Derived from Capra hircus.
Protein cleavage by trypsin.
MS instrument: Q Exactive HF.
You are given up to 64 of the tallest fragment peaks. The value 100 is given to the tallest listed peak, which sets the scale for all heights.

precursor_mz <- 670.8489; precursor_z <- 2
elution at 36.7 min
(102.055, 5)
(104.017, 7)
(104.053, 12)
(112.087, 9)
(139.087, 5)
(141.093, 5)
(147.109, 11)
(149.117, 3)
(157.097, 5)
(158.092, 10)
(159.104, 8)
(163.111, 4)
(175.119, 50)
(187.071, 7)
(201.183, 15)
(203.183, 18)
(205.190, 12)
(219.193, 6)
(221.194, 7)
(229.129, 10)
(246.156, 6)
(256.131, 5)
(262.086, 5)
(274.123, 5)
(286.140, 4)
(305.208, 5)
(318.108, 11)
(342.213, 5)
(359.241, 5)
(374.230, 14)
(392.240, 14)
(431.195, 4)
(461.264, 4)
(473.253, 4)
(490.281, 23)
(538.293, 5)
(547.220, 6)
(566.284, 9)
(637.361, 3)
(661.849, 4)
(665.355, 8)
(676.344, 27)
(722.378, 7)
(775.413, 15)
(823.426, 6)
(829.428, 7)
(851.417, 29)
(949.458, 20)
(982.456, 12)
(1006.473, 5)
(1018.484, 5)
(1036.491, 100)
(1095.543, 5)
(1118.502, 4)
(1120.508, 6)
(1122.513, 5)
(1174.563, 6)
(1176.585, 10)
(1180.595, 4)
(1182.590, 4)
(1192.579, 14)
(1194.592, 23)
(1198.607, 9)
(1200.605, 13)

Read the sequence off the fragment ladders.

Precursor (2+) at m/z 670.8489: neutral mass 1339.683 Da.

We read the y series from the C-terminus, starting from water plus a proton (19.018):
y1 175.119: +156.101 = R
y2 246.156: +71.037 = A
y3 359.241: +113.085 = L/I
y4 490.281: +131.040 = M
y? 676.344: +186.063 = a gap that could be W, or A + D, or E + G
y? 775.413: +99.069 = V
y? 949.458: +174.045 = perhaps S + S
Interval from the last y ion to the full peptide (MH+): 391.23 = S with the terminal +304.21

b ladder (N-terminus first), start = proton (1.007):
b1 392.240: +391.233 = S with the terminal +304.21
b? 566.284: +174.044 = a gap, not read here
b? 665.355: +99.071 = V
b? 722.378: +57.023 = G
b? 851.417: +129.039 = E
b? 982.456: +131.039 = M
b? 1095.543: +113.087 = L/I
What remains between the final b ion and the whole peptide (MH+, less water)? 227.14 = a gap that could be A + R, or L/I + N, or Q + V

These singly charged ions give only part of the sequence: (itraq8)-S<gap 174.044>VGEMLAR. Any L could be I.

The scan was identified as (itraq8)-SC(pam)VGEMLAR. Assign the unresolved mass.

Gap 174.044 -> C(pam) (174.046)
Peptide mass: 1339.689 Da (calculated).

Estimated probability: 90%
Identified fragments: 175.119 (y1), 851.417 (b5), 676.344 (y6), 490.281 (y4), 949.458 (y8), 775.413 (y7), 392.240 (b1), 104.053 (imm. M), 982.456 (b6), 318.108 (int(GEM)), 158.092 (y1-NH3), 229.129 (y2-NH3), 112.087 (imm. R-NH3), 566.284 (b2), 665.355 (b3), 722.378 (b4), 187.071 (int(GE)), 823.426 (a5), 246.156 (y2), 342.213 (y3-NH3), 538.293 (a2), 102.055 (imm. E), 157.097 (int(VG)), 1095.543 (b7), 274.123 (int(C(pam)V)), 359.241 (y3), 661.849 (precursor-H2O²⁺), 286.140 (int(VGE)), 473.253 (y4-NH3), 431.195 (int(GEML)), 637.361 (a3)